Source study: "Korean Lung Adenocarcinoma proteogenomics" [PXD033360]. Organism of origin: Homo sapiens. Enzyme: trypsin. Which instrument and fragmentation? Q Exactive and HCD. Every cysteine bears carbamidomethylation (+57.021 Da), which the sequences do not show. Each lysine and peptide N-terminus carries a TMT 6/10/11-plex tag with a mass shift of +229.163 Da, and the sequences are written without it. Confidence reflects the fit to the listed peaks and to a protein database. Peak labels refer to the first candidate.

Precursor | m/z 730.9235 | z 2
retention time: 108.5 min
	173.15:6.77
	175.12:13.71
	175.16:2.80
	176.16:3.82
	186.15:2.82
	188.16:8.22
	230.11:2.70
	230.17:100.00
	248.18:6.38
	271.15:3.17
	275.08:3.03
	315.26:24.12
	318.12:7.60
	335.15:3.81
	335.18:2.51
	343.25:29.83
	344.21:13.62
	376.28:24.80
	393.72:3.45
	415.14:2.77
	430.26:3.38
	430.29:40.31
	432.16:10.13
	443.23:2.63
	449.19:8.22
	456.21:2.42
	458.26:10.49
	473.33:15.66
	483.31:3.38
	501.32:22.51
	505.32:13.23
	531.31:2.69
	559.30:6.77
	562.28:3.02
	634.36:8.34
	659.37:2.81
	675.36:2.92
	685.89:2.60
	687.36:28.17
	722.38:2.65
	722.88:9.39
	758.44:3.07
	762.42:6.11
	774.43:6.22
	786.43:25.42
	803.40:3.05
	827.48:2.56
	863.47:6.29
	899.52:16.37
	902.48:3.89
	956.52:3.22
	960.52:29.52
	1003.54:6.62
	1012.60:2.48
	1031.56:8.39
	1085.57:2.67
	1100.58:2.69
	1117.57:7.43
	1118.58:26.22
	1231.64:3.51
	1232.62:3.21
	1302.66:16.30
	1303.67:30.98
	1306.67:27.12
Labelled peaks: 376.28 [y1 +K] | 505.32 [y2 +E] | 634.36 [y3 +E] | 762.42 [y4 +Q] | 863.47 [y5 +T] | 960.52 [y6 +P] | 1031.56 [y7 +A] | 1118.58 [y8 +S] | 343.25 [b1 +I] | 430.29 [b2 +S] | 501.32 [b3 +A] | 827.48 [b6 +PTQ] | 956.52 [b7 +E] | 1085.57 [b8 +E] | 1100.58 [y8-H2O] | 483.31 [b3-H2O] | 315.26 [a1] | 473.33 [a3] | 456.21 [int. PTQE] | 230.17 [cleaved tag]
First choice: ISAPTQEEK
Reliability: 99%
Competing matches: none
Monoisotopic mass: 1459.8288 Da; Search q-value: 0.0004; Protein: Cytohesin-2 (CYTH2, Q99418); Location: 356-364; Species: Homo sapiens; Observed mass: 1459.832 Da; Order taken from the database: none
Another precursor seems to contribute: NNTQVLINCR (2+), giving 175.12 [y1] | 335.15 [y2] | 449.19 [y3] | 458.26 [b2] | 559.30 [b3] | 562.28 [y4] | 675.36 [y5] | 687.36 [b4] | 774.43 [y6] | 786.43 [b5] | 899.52 [b6] | 902.48 [y7] | 1003.54 [y8] | 1012.60 [b7] | 1117.57 [y9]